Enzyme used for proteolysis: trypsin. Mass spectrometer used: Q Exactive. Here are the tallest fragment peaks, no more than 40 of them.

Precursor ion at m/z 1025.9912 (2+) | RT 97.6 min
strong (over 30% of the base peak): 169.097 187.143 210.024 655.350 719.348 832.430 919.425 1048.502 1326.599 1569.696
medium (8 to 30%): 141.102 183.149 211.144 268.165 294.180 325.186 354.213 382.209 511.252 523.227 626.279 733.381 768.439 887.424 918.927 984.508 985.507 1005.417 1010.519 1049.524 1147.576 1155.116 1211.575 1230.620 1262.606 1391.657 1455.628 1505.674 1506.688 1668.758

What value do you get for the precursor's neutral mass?
2049.968 Da, where the mass equals 2 times (m/z − 1.00728).

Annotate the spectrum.
523.227 -> y4, 719.348 -> y6, 832.430 -> y7, 1048.502 -> y9, 1211.575 -> y10, 1326.599 -> y11, 1455.628 -> y12, 1569.696 -> y13, 1668.758 -> y14, 918.927 -> y16^2, 655.350 -> y6-64, 768.439 -> y7-64, 984.508 -> y9-64, 1147.576 -> y10-64, 1262.606 -> y11-64, 1505.674 -> y13-64, 294.180 -> b3-18, 187.143 -> a2, 141.102 -> internal PA-28, 169.097 -> internal PA, 183.149 -> internal IP-28, 211.144 -> internal IP, 268.165 -> internal PAV, 382.209 -> internal PAVN, 511.252 -> internal PAVNE, 626.279 -> internal PAVNEN[Deamidated], 919.425 -> y16^2+i, 985.507 -> y9-64+i, 1506.688 -> y13-64+i

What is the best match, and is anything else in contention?
LTPAVNEN[Deamidated]YTDIPVSNM[Oxidation]R (prob. 0.99)